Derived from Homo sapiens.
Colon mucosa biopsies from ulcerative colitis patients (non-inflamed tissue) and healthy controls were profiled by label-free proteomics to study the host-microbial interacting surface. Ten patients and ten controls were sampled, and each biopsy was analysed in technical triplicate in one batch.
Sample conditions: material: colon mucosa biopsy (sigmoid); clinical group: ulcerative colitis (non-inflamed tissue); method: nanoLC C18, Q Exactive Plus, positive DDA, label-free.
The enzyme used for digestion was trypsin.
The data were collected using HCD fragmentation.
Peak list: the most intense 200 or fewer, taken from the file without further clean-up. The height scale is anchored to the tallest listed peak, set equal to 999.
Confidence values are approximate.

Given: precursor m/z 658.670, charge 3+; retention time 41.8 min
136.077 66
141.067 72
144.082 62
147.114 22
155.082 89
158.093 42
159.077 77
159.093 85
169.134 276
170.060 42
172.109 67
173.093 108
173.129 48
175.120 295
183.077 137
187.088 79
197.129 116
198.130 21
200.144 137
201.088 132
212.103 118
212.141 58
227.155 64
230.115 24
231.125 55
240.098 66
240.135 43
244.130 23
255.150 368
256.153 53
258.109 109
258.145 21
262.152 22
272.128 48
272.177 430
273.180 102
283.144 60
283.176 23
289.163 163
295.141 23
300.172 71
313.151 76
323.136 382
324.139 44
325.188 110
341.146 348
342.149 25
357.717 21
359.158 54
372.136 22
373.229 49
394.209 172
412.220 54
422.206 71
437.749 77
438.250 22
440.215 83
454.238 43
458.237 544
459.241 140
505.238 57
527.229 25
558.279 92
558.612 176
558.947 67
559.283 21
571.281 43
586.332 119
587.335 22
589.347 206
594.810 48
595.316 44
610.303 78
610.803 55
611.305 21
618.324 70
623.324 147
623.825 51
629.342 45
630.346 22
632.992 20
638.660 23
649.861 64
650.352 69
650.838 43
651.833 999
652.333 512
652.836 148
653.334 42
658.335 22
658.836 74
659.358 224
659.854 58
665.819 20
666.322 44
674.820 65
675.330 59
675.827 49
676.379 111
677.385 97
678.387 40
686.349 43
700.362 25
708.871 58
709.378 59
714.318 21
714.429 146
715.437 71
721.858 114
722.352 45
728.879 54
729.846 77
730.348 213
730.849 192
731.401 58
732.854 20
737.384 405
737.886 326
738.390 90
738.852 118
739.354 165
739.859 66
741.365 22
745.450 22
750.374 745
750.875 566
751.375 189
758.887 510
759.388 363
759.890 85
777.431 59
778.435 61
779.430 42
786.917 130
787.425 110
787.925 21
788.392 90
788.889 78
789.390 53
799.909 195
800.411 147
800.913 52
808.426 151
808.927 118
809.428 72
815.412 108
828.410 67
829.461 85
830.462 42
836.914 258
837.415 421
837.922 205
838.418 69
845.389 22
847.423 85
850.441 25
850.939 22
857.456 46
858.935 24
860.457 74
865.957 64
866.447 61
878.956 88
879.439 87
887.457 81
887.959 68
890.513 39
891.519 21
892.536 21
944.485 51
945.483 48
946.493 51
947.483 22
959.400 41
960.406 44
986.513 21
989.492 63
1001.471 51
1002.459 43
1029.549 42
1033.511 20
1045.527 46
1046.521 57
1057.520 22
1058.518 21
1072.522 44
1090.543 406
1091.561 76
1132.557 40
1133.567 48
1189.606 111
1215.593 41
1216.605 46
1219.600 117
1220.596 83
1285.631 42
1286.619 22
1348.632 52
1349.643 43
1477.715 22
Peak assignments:
175.12 → y_1 +R
589.35 → y_5
745.45 → y_6 +R
373.23 → y_6++
437.75 → y_7++ +E
594.81 → y_10++ +GQE
623.32 → y_11++ +G
651.83 → y_12++ +G
758.89 → y_14++ +GR(+0.98)
808.43 → y_15++ +V
887.46 → y_17++ +GT
201.09 → b_2 +EA
258.11 → b_3 +G
359.16 → b_4 +T
422.21 → b_10++
158.09 → y_1-NH3
986.51 → y_8-NH3
1285.63 → y_12-NH3
721.86 → y_13-NH3++
750.37 → y_14-NH3++
799.91 → y_15-NH3++
183.08 → b_2-H2O
240.10 → b_3-H2O
341.15 → b_4-H2O
440.22 → b_5-H2O
732.85 → b_15-H2O++
173.09 → a_2
230.12 → a_3
240.14 → GTV-H2O internal
258.15 → GTV internal
342.15 → b_4-H2O isotope
438.25 → y_7++ isotope
595.32 → y_10++ isotope
623.83 → y_11++ isotope
652.33 → y_12++ isotope
652.84 → y_12++ 2nd isotope
653.33 → y_12++ 3rd isotope
750.88 → y_14-NH3++ isotope
751.38 → y_14-NH3++ 2nd isotope
759.39 → y_14++ isotope
759.89 → y_14++ 2nd isotope
800.41 → y_15-NH3++ isotope
800.91 → y_15-NH3++ 2nd isotope
808.93 → y_15++ isotope
809.43 → y_15++ 2nd isotope
887.96 → y_17++ isotope
Best match: EAGTVGR(+0.98)GGGQEERPFVAR, very likely
Calculated monoisotopic mass: 1972.9715 Da
Cleavages seen: 12 of 18
Organism: Homo sapiens
Order not shown by the fragments: E1-A2, G6-R7, Q11-E12, P15-A18